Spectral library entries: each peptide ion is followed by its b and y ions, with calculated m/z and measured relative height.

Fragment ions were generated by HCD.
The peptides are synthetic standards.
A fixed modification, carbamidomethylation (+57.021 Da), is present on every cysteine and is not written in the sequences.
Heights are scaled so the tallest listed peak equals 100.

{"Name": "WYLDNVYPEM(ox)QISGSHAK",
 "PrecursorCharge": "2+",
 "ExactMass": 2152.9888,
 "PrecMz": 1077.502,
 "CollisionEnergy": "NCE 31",
 "mz": [350.150,442.241,463.234,499.262,578.261,586.294,692.304,791.372,954.436,1200.568,1363.631],
 "intensity": [68.1,24.4,8.7,7.5,10.1,50.5,7.9,21.4,9.0,100.0,27.9],
 "annotation": ["b2","y4","b3","y5","b4","y6","b5","b6","b7","y11","y12"]}

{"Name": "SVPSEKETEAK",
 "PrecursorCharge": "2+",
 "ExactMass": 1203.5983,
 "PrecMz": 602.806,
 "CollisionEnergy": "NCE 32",
 "mz": [147.113,187.108,218.150,448.240,461.230,509.756,559.290,577.283,705.378,834.420,921.452,987.463,1018.505],
 "intensity": [4.6,6.7,9.2,1.0,3.3,100.0,1.8,2.7,2.7,4.8,9.7,0.6,29.1],
 "annotation": ["y1","b2","y2","y4","y8++","y9++","y10++","y5","y6","y7","y8","b9","y9"]}

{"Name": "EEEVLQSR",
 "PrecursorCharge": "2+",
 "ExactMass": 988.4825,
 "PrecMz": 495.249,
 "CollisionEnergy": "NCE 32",
 "mz": [175.119,252.150,259.092,262.151,301.685,388.135,390.210,487.203,503.294,602.362,731.405,860.447],
 "intensity": [6.0,3.3,11.0,24.1,1.1,6.0,47.8,0.7,100.0,38.1,43.2,2.8],
 "annotation": ["y1","y4++","b2","y2","y5++","b3","y3","b4","y4","y5","y6","y7"]}